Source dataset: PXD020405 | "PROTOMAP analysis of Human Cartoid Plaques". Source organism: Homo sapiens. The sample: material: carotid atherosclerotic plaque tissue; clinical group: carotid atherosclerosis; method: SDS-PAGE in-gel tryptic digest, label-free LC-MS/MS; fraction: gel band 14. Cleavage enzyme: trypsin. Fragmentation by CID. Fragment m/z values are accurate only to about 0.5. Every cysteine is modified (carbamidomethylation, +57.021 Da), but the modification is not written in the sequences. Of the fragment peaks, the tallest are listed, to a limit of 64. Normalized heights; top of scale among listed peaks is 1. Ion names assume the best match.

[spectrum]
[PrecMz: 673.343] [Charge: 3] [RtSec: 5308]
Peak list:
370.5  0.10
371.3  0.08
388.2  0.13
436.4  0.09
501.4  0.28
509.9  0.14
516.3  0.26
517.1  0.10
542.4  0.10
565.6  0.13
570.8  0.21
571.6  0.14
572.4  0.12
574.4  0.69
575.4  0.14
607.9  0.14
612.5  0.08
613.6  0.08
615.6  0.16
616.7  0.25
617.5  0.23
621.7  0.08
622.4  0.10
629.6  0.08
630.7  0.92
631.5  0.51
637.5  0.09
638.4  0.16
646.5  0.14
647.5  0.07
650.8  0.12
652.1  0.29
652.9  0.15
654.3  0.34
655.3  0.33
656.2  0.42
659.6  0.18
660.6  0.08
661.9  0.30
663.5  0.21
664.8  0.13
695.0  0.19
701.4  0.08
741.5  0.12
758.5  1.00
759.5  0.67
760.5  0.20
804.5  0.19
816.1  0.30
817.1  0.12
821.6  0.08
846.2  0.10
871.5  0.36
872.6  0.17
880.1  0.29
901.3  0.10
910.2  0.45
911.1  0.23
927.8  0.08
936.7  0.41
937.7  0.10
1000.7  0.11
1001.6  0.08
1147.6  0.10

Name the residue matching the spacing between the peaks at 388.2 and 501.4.
Subtraction gives 113.2, which matches the residue mass of leucine or isoleucine (L/I) (113.1).

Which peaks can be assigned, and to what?
388.2 y3 +QLK
501.4 y4 +I
758.5 y6 +QE
1000.7 y8 +EI
659.6 y10++ +K[Acetyl]M[Oxidation]
846.2 y13++ +DEE
910.2 y14++ +K
701.4 b6
509.9 b8++ +K[Acetyl]M[Oxidation]
630.7 b10++ +EI
695.0 b11++ +Q
816.1 b13++ +EI
880.1 b14++ +Q
936.7 b15++ +L
371.3 y3-NH3
612.5 y5-H2O
613.6 y5-NH3
741.5 y6-NH3
436.4 b7++ or y7++
574.4 b9++ or y9++
871.5 b7 or y7
1147.6 b9 or y9
1001.6 y8 13C

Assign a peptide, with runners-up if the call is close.
AQKDEEK[Acetyl]M[Oxidation]EIQEIQLK
Assignment confidence: strong, 85%

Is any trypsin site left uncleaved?
Yes: after K3 (1 in all).

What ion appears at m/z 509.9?
Ion b8++ is the peak at m/z 509.9: the first 8 residues (AQKDEEKM), charge 2+.